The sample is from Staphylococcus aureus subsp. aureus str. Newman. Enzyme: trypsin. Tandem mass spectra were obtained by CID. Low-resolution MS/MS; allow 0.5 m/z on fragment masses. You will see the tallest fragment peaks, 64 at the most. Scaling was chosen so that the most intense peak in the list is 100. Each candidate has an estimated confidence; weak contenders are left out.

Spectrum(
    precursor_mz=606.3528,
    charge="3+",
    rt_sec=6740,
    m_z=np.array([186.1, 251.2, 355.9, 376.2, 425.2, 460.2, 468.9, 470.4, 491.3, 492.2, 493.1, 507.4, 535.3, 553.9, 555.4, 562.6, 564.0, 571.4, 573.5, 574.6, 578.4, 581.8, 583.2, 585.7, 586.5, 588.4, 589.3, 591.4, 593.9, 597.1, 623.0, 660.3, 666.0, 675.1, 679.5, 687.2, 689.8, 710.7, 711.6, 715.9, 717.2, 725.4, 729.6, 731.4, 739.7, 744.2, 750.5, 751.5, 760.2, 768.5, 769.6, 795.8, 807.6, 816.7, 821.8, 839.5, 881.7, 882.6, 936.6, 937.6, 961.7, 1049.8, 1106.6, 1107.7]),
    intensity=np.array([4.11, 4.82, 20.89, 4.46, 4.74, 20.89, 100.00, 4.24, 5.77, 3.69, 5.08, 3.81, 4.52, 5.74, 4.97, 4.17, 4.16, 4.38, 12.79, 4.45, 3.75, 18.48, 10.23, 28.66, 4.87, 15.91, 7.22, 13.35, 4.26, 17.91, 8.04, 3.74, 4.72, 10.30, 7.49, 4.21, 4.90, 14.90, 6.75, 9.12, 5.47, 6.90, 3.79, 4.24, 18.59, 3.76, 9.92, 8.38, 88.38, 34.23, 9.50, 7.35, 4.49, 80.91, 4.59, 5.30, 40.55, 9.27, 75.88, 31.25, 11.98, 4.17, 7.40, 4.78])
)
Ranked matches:
1. (+57.02)-KLGIELGIPEHLVWR [0.80]
2. K(+57.02)LGIELGIPEHLVWR [0.05]
Source protein: GMP synthase [glutamine-hydrolyzing] (guaA, A6QE71) | Residues: 374-388 | Taxon: Staphylococcus aureus
Peak identities for the first candidate:
186.1: b1
355.9: y5++
460.2: y3
468.9: y7++
553.9: y9++
555.4: y4-H2O
573.5: y4
574.6: y4 isotope
623.0: b11++
675.1: y11++
679.5: b12++
710.7: y5
731.4: y12++
750.5: b7-H2O
760.2: y13++
768.5: b7
769.6: b7 isotope
816.7: y14++
839.5: y6
881.7: b8
882.6: b8 isotope
936.6: y7
937.6: y7 isotope
1049.8: y8
1106.6: y9